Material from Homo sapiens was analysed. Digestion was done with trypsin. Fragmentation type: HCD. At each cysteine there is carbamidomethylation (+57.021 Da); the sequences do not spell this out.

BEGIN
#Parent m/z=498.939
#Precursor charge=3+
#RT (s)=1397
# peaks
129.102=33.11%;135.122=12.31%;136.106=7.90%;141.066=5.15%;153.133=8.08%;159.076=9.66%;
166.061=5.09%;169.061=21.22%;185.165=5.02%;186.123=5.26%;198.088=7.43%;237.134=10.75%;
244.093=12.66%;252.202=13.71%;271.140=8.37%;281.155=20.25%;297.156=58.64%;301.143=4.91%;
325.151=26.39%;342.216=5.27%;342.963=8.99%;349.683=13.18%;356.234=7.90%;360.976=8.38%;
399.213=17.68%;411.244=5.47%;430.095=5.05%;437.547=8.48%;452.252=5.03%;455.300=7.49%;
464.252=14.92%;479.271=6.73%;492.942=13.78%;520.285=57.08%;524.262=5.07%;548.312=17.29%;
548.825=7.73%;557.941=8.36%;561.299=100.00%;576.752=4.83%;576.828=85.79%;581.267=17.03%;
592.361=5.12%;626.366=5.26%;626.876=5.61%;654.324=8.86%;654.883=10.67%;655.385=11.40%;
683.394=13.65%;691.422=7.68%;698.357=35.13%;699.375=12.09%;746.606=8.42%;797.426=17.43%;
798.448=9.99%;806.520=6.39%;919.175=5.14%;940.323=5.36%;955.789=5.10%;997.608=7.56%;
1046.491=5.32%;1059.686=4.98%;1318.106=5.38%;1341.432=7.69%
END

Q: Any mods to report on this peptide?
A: Yes, list a diglycine remnant of ubiquitin on K6.

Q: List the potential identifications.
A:
* EGGVLK(gg)VHPTSTR | almost certain

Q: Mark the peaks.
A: a2 (159.076); b2-H2O (169.061); int VH (237.134); b3 (244.093); y5²⁺ (281.155); b4-H2O (325.151); int K(gg)V (342.216); b6²⁺ (349.683); int LK(gg) (356.234); y7²⁺ (399.213); int VLK(gg) (455.300); y4 (464.252); int K(gg)VH (479.271); precursor-H2O³⁺ (492.942); y8²⁺ (520.285); y5 (561.299); y9²⁺ (576.828); int LK(gg)VH (592.361); y10²⁺ (626.366); y10²⁺ isotope (626.876); y11²⁺ (654.883); y11²⁺ isotope (655.385); y12²⁺ (683.394); b6 (698.357); b7 (797.426)

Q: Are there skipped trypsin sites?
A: None were missed.

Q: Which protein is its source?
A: Inositol-3-phosphate synthase 1 (ISYNA1, Q9NPH2), residues 35 to 47.